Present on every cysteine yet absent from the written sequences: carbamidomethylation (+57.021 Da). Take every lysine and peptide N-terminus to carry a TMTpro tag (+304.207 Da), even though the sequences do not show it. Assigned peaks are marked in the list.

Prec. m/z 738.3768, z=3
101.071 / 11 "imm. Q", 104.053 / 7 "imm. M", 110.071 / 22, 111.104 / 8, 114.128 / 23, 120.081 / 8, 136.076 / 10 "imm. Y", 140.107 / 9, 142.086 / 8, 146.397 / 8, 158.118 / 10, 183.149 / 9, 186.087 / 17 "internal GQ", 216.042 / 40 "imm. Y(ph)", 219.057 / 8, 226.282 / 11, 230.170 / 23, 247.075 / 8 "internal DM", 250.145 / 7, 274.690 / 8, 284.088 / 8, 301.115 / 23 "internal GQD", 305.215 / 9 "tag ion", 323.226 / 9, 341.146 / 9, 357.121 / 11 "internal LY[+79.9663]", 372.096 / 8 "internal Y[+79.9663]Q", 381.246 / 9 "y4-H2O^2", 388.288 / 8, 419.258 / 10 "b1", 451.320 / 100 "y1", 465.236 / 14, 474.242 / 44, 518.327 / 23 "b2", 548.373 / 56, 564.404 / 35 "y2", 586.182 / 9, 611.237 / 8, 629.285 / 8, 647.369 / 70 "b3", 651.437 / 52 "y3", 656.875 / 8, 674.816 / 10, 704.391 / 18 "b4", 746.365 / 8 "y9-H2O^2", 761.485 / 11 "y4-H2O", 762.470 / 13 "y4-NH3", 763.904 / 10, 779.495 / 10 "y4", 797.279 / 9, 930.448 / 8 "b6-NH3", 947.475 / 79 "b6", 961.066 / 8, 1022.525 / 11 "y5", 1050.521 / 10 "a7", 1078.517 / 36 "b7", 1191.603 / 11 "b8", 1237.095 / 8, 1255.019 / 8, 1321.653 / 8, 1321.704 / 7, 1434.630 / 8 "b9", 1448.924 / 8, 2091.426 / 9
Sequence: NVEGQDMLY[+79.9663]QSLK - very strong
Bonds covered: 11 of 12 | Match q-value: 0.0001 | Precursor neutral mass: 2212.109 Da

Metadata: In terms of species, the sample is from Homo sapiens. Proteolytic enzyme: trypsin. MS/MS on Orbitrap Exploris 480, fragmentation by HCD.